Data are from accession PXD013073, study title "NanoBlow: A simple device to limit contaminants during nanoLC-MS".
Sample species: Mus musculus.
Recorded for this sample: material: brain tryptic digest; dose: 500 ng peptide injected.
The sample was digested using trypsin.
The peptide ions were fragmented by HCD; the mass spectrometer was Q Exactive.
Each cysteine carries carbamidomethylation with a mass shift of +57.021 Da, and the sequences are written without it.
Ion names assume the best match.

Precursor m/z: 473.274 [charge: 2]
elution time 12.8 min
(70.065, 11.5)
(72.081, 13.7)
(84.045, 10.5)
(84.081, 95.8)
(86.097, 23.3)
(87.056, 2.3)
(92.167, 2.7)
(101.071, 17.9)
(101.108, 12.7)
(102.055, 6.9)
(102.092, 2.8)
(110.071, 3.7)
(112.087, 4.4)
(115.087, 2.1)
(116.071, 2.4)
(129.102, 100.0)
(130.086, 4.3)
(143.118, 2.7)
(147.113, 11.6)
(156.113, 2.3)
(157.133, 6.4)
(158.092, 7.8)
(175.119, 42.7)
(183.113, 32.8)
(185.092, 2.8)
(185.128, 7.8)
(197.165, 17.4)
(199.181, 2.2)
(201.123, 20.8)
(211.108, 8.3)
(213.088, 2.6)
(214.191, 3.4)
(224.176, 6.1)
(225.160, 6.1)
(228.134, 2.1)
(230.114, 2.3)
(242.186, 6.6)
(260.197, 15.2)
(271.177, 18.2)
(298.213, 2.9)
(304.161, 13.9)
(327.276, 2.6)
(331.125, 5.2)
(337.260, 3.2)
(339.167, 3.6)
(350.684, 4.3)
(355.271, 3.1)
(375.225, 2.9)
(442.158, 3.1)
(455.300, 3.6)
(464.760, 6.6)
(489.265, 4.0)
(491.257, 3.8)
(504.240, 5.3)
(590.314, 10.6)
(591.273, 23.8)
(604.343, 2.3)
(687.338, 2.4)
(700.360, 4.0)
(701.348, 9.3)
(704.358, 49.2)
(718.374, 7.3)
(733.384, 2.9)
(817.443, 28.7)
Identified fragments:
* 175.12 = y1 +R
* 304.16 = y2 +E
* 504.24 = y4 +AE
* 591.27 = y5 +S
* 704.36 = y6 +L
* 817.44 = y7 +L
* 242.19 = b2 +KL
* 355.27 = b3 +L
* 158.09 = y1-NH3
* 687.34 = y6-NH3
* 224.18 = b2-H2O
* 225.16 = b2-NH3
* 337.26 = b3-H2O
* 101.11 = a1
* 214.19 = a2
* 327.28 = a3
* 464.76 = precursor-NH3^2
* 84.05 = imm E-H2O
* 84.08 = imm K-NH3
* 86.10 = imm L/I
* 102.06 = imm E
* 112.09 = imm R-NH3
First choice: KLLSAEER (0.99)
Elemental formula: C40H72N12O14
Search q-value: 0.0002
Measured neutral mass: 944.533 Da